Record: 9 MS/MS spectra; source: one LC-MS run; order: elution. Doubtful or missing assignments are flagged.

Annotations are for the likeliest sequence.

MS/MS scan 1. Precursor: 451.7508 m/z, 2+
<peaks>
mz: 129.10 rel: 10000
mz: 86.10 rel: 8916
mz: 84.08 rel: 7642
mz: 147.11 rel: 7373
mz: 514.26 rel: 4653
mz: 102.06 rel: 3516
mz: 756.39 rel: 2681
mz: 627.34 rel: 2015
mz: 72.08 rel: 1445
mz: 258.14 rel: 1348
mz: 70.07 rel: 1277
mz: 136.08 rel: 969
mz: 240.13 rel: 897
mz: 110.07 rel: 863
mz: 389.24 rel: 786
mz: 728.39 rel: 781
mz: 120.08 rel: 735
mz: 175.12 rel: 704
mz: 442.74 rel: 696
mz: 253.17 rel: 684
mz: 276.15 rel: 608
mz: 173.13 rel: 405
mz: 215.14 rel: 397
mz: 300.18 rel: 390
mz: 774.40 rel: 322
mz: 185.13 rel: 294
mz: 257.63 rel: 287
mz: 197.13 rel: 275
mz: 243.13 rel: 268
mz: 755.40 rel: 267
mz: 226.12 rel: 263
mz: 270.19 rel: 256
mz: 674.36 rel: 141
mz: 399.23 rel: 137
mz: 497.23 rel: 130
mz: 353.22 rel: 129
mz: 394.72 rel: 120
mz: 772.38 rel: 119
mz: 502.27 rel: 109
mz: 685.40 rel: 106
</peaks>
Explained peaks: no assignments
Match: none found

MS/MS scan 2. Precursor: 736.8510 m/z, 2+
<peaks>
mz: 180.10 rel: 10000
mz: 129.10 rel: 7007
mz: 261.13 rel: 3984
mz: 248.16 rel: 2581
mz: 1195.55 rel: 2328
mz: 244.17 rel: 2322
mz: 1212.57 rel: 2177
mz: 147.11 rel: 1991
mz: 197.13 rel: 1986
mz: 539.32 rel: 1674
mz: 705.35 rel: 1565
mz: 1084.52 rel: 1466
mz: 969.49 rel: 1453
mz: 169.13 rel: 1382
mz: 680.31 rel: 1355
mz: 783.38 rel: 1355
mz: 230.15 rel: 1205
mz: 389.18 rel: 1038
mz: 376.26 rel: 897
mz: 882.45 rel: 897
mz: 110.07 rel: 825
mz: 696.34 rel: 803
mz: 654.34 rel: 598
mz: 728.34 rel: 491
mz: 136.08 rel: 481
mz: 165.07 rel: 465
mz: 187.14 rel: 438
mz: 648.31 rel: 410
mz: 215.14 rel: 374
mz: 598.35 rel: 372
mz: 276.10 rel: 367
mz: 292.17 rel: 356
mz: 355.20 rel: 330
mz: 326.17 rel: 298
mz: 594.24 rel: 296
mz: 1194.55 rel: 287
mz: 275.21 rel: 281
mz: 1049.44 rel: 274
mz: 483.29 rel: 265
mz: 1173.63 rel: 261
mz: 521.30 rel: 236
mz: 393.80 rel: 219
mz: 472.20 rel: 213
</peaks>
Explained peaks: 147.11 = y1, 248.16 = y2, 376.26 = y3, 539.32 = y4, 783.38 = y6, 882.45 = y7, 969.49 = y8, 1084.52 = y9, 1212.57 = y10, 680.31 = y11++, 261.13 = b2, 389.18 = b3, 129.10 = y1-H2O, 230.15 = y2-H2O, 1194.55 = y10-H2O, 1195.55 = y10-NH3, 648.31 = y11-CH4SO++, 197.13 = b2-CH4SO, 728.34 = precursor-NH3++, 276.10 = internal M[+15.9949]Q, 292.17 = internal YK, 136.08 = immonium Y
Match: IM[+15.9949]QDSVEDYKTK, 99%
Error: +0.7 ppm; Share of listed intensity explained: 62%; Cleavages seen: 10 of 11

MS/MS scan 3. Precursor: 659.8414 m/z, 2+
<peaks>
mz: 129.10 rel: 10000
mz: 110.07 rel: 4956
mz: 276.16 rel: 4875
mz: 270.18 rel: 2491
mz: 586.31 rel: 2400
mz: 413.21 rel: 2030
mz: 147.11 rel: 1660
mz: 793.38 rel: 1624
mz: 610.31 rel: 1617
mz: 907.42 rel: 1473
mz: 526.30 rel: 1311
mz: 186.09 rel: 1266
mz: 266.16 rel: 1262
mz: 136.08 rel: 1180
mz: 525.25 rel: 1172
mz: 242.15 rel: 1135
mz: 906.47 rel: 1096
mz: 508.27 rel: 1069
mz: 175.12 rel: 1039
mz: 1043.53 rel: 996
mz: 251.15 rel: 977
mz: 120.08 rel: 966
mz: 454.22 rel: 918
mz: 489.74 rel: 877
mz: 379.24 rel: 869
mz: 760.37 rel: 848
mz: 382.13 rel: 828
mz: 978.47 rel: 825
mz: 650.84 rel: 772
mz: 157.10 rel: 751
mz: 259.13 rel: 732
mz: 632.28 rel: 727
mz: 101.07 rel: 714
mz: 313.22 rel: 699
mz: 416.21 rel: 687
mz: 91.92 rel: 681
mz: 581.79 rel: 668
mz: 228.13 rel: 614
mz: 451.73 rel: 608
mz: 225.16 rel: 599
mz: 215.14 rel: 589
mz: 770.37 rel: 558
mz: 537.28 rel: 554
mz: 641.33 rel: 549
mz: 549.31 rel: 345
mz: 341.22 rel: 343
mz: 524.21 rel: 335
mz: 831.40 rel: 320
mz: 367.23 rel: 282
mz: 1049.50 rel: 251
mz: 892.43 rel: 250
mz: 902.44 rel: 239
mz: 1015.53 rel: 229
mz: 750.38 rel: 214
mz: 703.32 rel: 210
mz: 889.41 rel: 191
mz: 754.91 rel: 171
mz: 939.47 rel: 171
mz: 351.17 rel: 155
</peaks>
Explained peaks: 276.16 = y2, 413.21 = y3, 526.30 = y4, 641.33 = y5, 770.37 = y6, 907.42 = y7, 454.22 = y7++, 978.47 = y8, 489.74 = y8++, 1049.50 = y9, 525.25 = y9++, 581.79 = y10++, 610.31 = y11++, 157.10 = b2, 270.18 = b3, 341.22 = b4, 549.31 = b6, 793.38 = b8, 906.47 = b9, 1043.53 = b10, 586.31 = b11++, 259.13 = y2-NH3, 889.41 = y7-H2O, 129.10 = a2, 313.22 = a4, 1015.53 = a10, 650.84 = precursor-H2O++, 242.15 = internal GLA, 251.15 = internal IH, 266.16 = internal HK, 379.24 = internal IHK, 382.13 = internal HED, 110.07 = immonium H
Match: VGLAAHEDIHKE, 99%
Error: +0.4 ppm; Share of listed intensity explained: 76%; Cleavages seen: 11 of 11

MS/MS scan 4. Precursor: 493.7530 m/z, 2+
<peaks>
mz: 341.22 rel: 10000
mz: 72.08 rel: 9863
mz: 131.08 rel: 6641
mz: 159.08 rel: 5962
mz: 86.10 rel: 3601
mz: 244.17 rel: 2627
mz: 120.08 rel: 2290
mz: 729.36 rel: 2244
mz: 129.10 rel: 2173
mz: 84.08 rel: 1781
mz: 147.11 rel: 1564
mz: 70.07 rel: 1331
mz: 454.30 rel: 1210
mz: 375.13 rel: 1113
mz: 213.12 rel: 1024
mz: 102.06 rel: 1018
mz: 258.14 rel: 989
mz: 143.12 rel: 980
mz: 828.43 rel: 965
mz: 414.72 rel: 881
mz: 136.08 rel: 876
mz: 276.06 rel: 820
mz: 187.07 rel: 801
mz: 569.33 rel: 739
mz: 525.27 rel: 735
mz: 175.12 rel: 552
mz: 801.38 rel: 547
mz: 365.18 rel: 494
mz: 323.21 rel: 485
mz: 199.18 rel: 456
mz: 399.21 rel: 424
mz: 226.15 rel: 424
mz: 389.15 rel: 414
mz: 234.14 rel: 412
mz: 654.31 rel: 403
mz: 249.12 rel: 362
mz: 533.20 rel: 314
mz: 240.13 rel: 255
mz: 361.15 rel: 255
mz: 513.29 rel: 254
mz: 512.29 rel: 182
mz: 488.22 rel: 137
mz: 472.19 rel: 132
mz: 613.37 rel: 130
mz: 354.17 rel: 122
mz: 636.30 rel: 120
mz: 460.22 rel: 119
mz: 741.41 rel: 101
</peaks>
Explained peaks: no assignments
Match: no peptide assigned

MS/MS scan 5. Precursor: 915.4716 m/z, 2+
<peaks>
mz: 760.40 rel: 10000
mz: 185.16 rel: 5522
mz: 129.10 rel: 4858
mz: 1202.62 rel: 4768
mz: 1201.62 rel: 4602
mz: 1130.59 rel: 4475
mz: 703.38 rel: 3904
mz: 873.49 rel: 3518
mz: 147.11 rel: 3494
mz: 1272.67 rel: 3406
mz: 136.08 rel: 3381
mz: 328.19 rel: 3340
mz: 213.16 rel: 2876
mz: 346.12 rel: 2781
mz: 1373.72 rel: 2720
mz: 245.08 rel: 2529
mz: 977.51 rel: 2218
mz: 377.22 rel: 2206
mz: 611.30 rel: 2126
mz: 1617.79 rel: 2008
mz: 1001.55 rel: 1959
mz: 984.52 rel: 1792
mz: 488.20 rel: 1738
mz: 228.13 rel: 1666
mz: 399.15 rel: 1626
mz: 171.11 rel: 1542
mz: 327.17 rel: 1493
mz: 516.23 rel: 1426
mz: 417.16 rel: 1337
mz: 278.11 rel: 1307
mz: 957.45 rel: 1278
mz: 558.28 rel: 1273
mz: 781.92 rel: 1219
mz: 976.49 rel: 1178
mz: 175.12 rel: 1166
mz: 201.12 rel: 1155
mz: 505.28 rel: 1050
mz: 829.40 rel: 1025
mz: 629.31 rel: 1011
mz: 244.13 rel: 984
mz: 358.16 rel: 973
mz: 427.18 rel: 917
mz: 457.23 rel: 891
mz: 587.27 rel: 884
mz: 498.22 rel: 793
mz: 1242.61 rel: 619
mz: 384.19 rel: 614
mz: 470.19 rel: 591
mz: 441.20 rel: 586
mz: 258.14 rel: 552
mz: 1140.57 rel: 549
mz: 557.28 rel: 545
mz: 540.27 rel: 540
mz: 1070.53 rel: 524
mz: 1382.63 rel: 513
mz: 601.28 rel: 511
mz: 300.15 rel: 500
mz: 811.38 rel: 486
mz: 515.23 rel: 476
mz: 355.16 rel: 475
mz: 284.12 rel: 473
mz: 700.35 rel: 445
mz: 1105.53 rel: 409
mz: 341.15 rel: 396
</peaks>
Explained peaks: 147.11 = y1, 377.22 = y3, 505.28 = y4, 703.38 = y6, 760.40 = y7, 873.49 = y8, 1001.55 = y9, 1130.59 = y10, 1201.62 = y11, 1272.67 = y12, 1373.72 = y13, 1617.79 = y15, 213.16 = b2, 328.19 = b3, 457.23 = b4, 558.28 = b5, 629.31 = b6, 700.35 = b7, 829.40 = b8, 957.45 = b9, 1070.53 = b10, 129.10 = y1-H2O, 984.52 = y9-NH3, 540.27 = b5-H2O, 611.30 = b6-H2O, 811.38 = b8-H2O, 185.16 = a2, 171.11 = internal LG, 244.13 = internal TAA, 245.08 = internal DE, 327.17 = internal PTQ, 346.12 = internal DET, 358.16 = internal IDE, 384.19 = internal GPTQ, 417.16 = internal DETA, 557.28 = internal PTQMV, 1202.62 = y11 iso1
Match: VIDETAAEQLGPTQMVK, 99%
Error: +2.5 ppm; Share of listed intensity explained: 76%; Cleavages seen: 13 of 16

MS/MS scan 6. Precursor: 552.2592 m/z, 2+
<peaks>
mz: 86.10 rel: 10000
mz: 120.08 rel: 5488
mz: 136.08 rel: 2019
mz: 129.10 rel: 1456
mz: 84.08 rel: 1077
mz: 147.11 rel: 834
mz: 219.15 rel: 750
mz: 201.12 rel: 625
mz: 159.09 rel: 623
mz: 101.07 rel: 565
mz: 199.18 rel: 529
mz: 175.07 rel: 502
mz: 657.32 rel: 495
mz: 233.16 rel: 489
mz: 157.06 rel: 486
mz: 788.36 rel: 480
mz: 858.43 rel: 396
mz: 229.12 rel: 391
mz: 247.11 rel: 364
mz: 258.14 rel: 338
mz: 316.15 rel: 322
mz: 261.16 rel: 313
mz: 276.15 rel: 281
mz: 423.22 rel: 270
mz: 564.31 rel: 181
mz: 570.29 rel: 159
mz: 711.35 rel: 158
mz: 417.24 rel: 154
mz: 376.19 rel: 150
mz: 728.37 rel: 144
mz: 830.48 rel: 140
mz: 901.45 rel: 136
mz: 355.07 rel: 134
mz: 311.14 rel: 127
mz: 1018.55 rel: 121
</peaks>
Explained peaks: no assignments
Match: no reliable match

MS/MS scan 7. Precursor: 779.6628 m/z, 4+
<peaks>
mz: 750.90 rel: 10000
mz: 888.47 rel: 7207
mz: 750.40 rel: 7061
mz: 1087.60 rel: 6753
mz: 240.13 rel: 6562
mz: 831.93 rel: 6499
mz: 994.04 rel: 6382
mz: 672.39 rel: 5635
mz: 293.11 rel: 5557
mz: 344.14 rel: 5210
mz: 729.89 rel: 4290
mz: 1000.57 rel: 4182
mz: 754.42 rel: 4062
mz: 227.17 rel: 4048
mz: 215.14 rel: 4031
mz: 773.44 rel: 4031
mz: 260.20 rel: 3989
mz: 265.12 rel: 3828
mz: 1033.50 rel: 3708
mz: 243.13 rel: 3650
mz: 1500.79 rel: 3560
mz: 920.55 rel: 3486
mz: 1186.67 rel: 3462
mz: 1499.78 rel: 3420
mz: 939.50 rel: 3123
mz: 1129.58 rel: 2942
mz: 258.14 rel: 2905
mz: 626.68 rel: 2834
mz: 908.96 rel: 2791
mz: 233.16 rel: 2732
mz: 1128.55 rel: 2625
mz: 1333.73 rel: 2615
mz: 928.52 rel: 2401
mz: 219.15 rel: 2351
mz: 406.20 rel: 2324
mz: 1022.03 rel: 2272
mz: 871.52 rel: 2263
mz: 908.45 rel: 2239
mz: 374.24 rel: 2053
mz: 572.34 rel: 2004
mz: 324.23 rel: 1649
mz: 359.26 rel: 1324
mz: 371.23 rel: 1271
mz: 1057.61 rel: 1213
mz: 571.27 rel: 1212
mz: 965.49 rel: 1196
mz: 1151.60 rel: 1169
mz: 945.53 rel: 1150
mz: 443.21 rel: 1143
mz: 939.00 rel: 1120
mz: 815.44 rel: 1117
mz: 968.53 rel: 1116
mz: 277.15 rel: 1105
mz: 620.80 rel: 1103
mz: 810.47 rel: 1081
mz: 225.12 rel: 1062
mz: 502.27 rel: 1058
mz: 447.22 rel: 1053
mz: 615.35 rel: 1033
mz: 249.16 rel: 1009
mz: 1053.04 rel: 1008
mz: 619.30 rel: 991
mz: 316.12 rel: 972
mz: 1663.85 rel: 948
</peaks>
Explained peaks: no assignments
Match: not identified

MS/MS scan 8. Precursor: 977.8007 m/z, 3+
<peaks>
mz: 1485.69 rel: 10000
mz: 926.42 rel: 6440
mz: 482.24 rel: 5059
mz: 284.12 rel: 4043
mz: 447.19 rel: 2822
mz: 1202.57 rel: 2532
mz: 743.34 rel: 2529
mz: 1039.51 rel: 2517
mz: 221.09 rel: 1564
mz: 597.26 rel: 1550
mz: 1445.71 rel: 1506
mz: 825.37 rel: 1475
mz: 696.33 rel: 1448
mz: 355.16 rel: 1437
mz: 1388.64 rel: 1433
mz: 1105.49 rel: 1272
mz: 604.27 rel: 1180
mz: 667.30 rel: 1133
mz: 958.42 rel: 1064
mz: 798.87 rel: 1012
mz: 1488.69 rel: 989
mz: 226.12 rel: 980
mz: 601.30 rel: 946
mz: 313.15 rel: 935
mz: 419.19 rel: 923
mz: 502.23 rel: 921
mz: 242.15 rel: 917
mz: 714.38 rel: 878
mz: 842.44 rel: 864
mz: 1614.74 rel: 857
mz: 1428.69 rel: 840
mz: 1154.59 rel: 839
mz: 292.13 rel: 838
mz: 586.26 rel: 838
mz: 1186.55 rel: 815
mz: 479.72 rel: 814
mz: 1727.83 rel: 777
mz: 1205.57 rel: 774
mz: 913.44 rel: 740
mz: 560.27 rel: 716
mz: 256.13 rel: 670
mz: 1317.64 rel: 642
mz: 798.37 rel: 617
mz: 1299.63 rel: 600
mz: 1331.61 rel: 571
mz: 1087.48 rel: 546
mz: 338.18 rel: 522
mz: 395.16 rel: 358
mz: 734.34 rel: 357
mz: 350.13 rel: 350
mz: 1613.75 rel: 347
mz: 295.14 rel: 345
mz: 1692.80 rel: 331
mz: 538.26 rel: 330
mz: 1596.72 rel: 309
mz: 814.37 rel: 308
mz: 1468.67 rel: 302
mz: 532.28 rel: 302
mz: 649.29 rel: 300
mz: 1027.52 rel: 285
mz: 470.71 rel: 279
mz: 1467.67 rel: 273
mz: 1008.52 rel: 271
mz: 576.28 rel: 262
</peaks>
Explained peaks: no assignments
Match: none found

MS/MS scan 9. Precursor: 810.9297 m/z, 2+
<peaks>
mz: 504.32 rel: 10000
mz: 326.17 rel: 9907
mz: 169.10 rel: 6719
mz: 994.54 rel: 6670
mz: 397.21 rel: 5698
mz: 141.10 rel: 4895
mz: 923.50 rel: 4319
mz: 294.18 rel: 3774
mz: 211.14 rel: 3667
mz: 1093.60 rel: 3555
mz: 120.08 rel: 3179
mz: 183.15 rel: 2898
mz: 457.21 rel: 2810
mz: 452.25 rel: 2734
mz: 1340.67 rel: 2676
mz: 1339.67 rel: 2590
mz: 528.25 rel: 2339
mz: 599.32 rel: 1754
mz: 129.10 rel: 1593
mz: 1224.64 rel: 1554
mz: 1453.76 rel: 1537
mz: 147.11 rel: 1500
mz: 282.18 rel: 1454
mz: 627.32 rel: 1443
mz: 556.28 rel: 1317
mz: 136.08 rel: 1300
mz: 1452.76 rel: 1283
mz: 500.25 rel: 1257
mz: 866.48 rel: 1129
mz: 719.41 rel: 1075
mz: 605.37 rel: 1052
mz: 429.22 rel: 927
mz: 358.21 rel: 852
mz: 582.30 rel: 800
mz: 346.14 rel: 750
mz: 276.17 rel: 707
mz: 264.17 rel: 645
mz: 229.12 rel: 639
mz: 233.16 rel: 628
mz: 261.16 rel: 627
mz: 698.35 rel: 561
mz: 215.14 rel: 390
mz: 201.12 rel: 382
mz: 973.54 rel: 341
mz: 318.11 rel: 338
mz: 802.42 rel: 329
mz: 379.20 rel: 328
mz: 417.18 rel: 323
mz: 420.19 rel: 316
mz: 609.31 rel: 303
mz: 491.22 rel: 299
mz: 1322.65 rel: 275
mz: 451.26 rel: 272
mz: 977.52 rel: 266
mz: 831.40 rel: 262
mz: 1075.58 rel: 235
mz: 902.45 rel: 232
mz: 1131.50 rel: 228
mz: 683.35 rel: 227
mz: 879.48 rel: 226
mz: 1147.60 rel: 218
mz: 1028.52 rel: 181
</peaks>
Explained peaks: 147.11 = y1, 294.18 = y2, 504.32 = y4, 605.37 = y5, 719.41 = y6, 866.48 = y7, 923.50 = y8, 994.54 = y9, 1093.60 = y10, 1224.64 = y11, 1339.67 = y12, 1452.76 = y13, 169.10 = b2, 282.18 = b3, 397.21 = b4, 528.25 = b5, 627.32 = b6, 698.35 = b7, 902.45 = b9, 129.10 = y1-H2O, 276.17 = y2-H2O, 977.52 = y9-NH3, 1322.65 = y12-NH3, 264.17 = b3-H2O, 379.20 = b4-H2O, 609.31 = b6-H2O, 141.10 = a2, 500.25 = a5, 599.32 = a6, 802.42 = precursor-NH3++, 183.15 = internal PL-CO, 201.12 = internal LD-CO, 211.14 = internal PL, 229.12 = internal LD, 233.16 = internal LF-CO, 261.16 = internal LF, 326.17 = internal PLD, 346.14 = internal DMV, 358.21 = internal PLF, 417.18 = internal DMVA, 420.19 = internal GFNT, 457.21 = internal PLDM, 556.28 = internal PLDMV, 120.08 = immonium F, 1340.67 = y12 iso1, 1453.76 = y13 iso1
Match: APLDMVAGFNTPLFK, 99%
Error: +4.1 ppm; Share of listed intensity explained: 92%; Cleavages seen: 12 of 14

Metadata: Source organism: Capra hircus. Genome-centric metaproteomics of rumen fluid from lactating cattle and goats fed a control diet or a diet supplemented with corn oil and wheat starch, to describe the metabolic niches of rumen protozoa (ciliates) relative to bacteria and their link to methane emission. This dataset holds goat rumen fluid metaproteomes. Experimental condition: material: rumen fluid. The sample was digested using trypsin. For these measurements the instrument was Q Exactive HF.